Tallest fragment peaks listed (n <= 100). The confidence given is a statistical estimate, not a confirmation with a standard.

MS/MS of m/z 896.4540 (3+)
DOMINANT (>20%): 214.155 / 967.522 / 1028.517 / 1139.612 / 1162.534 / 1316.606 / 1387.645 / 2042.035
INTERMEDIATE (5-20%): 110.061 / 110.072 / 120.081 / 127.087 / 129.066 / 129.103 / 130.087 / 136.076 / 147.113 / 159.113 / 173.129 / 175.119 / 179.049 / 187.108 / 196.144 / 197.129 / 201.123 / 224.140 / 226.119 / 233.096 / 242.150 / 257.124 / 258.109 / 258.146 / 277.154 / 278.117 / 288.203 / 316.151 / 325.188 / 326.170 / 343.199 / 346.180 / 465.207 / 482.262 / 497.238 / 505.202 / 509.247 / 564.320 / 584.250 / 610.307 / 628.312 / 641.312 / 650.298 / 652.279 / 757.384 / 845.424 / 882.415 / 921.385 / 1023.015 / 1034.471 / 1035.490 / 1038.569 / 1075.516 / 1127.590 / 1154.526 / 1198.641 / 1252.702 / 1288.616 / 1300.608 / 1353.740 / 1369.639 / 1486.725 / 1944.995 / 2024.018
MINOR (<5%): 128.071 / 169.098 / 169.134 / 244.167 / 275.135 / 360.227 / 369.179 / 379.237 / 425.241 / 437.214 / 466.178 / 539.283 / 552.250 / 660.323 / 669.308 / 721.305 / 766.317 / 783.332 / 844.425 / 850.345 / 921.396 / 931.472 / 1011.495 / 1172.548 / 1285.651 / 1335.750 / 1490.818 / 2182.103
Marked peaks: 110.072 -> imm(H); 175.119 -> y1; 214.155 -> a2; 224.140 -> b2-H2O; 242.150 -> b2; 258.146 -> int TVG; 288.203 -> y2; 325.188 -> b3-H2O; 326.170 -> b3-NH3; 343.199 -> b3; 379.237 -> int APLP; 425.241 -> b4-NH3; 482.262 -> b5-NH3; 628.312 -> b6-H2O; 660.323 -> y5; 757.384 -> y6; 967.522 -> y8; 1038.569 -> y9; 1139.612 -> y10; 1252.702 -> y11; 1316.606 -> b12-H2O; 1353.740 -> y12; 1490.818 -> y13; 1944.995 -> y17; 2024.018 -> y18-H2O; 2042.035 -> y18; 2182.103 -> y20-CH4SO
ID: QITVGM(+15.99)PPNNEHTITAPLPENELR (very strong, 99%)
Mods: oxidation on M6 | Share of listed intensity explained: 40% | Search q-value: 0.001 | Neutral mass: 2686.340 Da

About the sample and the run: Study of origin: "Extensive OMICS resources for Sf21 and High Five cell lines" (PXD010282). Species listed for the study: Spodoptera frugiperda and Trichoplusia ni. Recorded for this sample: strain: Sf21; material: cells; extract: tryptic peptides, high pH reversed-phase prefractionated; method: MaxQuant Andromeda peak list, HCD FTMS. Peptides were produced with trypsin as the protease. Processing: isotope clusters collapsed and converted to charge 1; other peaks left as measured.